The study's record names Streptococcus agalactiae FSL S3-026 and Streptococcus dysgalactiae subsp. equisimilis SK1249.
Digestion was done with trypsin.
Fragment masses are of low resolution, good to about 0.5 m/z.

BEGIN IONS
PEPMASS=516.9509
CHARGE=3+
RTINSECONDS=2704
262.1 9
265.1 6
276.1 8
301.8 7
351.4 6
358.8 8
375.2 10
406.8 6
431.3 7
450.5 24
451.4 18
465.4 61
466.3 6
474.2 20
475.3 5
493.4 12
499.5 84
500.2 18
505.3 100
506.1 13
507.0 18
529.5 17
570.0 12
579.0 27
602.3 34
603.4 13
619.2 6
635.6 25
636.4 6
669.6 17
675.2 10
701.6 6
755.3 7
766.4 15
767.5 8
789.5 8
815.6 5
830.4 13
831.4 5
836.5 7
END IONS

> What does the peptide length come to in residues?
Residues: 14.

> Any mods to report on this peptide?
No, there is none to report.

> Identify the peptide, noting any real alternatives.
EAPIHVSNVQVLDK
Match confidence: firm

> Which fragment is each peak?
262.1,y2
375.2,y3
602.3,y5
301.8,y5^2
351.4,y6^2
815.6,y7
570.0,y10^2
675.2,y12^2
450.5,y12^3
358.8,b7-18^2
830.4,b8-18
465.4,b9-18^2
529.5,b10-18^2
579.0,b11-18^2
635.6,b12-18^2
474.2,y4 or b9^2
603.4,y5 M+1
831.4,b8-18 M+1

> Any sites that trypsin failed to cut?
There are none.

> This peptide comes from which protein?
Large ribosomal subunit protein uL24 (rplX, Q8E7T0, Streptococcus agalactiae), residues 60 to 73 (not unique: other genes encoding it, 1).

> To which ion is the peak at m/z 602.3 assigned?
Identity of m/z 602.3: y5 - the last 5 residues (QVLDK), charge 1+.